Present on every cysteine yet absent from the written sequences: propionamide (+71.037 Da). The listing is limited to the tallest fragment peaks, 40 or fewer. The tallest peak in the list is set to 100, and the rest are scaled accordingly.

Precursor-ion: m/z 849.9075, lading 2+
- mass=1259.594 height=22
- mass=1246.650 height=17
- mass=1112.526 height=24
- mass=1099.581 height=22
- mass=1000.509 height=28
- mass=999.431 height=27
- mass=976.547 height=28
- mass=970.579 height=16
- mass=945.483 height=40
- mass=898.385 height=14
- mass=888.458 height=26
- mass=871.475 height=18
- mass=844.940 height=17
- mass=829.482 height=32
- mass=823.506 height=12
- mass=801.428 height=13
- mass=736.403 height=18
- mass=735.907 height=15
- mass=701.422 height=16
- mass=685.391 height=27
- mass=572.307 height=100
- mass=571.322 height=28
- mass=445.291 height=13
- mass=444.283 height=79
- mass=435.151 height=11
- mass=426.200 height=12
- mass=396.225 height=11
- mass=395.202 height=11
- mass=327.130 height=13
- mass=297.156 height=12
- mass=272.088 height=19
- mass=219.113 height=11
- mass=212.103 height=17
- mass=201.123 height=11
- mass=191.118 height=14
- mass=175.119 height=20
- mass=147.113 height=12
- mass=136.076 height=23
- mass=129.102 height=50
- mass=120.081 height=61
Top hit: NPDLFLTSEATDYGR, confident, 99%
Mods: none; Calculated mass: 1697.7897 Da; Precursor mass error: +6.3 ppm; Intensity explained: 28%; Bond coverage: 9 of 14; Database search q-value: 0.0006; Neutral mass: 1697.800 Da
Annotation:
mz,ion
120.081,imm(F)
136.076,imm(Y)
175.119,y1
212.103,b2
327.130,b3
395.202,y3
801.428,b7
888.458,b8
898.385,y8
999.431,y9
1112.526,y10
1259.594,y11

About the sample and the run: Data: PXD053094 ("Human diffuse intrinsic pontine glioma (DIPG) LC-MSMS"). The sample material stems from Homo sapiens. Conditions of this sample: material: anti-Flag immunoprecipitate from whole-cell lysate; extract: Flag affinity pull-down, SDS-PAGE gel bands. Protein digestion was performed with trypsin. Measured on Q Exactive HF (HCD).